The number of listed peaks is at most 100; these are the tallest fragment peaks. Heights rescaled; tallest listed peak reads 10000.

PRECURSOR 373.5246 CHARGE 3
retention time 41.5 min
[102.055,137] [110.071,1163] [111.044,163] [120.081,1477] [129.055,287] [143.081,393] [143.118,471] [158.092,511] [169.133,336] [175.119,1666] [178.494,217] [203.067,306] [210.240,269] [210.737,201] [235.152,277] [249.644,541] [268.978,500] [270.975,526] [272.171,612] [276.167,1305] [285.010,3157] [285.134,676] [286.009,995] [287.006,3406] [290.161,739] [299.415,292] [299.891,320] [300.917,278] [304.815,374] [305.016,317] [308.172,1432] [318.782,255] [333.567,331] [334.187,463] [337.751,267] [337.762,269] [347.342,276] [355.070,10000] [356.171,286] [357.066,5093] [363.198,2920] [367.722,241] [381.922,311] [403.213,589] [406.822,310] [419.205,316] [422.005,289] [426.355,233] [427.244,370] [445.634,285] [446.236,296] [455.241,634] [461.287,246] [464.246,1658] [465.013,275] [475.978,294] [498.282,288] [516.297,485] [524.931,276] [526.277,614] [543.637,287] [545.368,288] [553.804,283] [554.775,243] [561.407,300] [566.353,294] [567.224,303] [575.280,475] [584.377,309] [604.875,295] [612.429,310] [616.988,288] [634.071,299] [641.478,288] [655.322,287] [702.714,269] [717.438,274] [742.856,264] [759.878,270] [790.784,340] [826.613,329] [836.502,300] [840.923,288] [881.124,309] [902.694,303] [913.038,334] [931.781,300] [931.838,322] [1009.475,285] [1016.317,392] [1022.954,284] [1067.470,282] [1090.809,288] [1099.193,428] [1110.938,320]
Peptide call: GLHFAETSTR (confidence 99%)
Modified residues: none
Elemental formula: C48H75N15O16
Precursor error: +0.3 ppm
From protein: Translation initiation factor eIF2B subunit alpha (CHLRE_16g687518v5, A0A2K3CW67)
Position in protein: 130-139
Peak labels:
* 102.055 = immonium E
* 110.071 = immonium H
* 120.081 = immonium F
* 143.118 = a2
* 158.092 = y1-NH3
* 175.119 = y1
* 276.167 = y2
* 290.161 = b3-H2O
* 308.172 = b3
* 356.171 = int HFA
* 363.198 = y3
* 427.244 = a4
* 446.236 = y4-H2O
* 455.241 = b4
* 464.246 = y4
* 498.282 = a5
* 526.277 = b5
* 575.280 = y5-H2O
* 655.322 = b6

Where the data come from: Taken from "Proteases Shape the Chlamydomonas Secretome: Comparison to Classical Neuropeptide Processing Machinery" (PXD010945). The biological source of the sample is Chlamydomonas reinhardtii. Experimental condition: material: soluble secretome of mating gametes; extract: SDS-PAGE gel slice, tryptic digest. Proteins were subjected to digestion with trypsin. The spectra were recorded on Orbitrap Fusion.